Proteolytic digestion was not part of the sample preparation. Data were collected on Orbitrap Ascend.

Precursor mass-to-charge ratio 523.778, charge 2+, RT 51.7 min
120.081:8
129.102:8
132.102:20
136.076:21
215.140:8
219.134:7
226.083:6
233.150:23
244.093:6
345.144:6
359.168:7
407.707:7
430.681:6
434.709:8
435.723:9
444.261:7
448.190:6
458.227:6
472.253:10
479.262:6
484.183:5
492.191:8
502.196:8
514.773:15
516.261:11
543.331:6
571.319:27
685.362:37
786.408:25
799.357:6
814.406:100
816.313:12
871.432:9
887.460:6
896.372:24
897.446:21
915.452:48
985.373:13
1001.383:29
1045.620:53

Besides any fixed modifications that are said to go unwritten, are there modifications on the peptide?
No, there is none to report.

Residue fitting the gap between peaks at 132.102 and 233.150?
Here the gap is 101.048, a match for threonine (T) with its residue mass of 101.048.

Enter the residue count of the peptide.
It has 9 residues.

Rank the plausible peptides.
SDRIVNETL
Estimated probability: 99%

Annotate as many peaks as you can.
814.41 -> b7 | 915.45 -> b8 | 685.36 -> b6 | 571.32 -> b5 | 786.41 -> a7 | 233.15 -> y2 | 897.45 -> b8-18 | 132.10 -> y1 | 514.77 -> p-18(2+) | 472.25 -> b4 | 215.14 -> y2-18 | 407.71 -> b7(2+) | 359.17 -> b3 | 458.23 -> b8(2+) | 244.09 -> internal NE | 887.46 -> a8 | 226.08 -> internal NE-18